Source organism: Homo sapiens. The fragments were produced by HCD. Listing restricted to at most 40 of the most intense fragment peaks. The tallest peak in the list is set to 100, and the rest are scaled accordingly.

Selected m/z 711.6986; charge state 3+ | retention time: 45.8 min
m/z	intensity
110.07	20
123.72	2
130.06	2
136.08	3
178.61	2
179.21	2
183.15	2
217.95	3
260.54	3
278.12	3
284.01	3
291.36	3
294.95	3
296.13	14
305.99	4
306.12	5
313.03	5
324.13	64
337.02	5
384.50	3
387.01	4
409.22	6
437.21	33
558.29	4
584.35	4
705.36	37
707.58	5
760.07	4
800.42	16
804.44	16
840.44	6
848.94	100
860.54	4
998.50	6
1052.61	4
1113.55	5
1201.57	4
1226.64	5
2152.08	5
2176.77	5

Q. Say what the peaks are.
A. 558.29: y5, 705.36: y6 +F, 804.44: y7 +V, 998.50: y9 +GH, 1113.55: y10 +D, 1226.64: y11 +L, 800.42: y14++ +PLY, 848.94: y15++ +P, 324.13: b3 +[Acetyl]-GSH, 437.21: b4 +L, 840.44: y15-NH3++, 306.12: b3-H2O, 296.13: a3, 409.22: a4, 584.35: internal PPLYL, 110.07: H immonium, 136.08: Y immonium

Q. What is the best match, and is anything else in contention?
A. [Acetyl]-GSHLPPLYLDGHVFASQPR (near certain)

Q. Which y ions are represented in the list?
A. y5, y6, y7, y9, y10, y11, y14 and y15.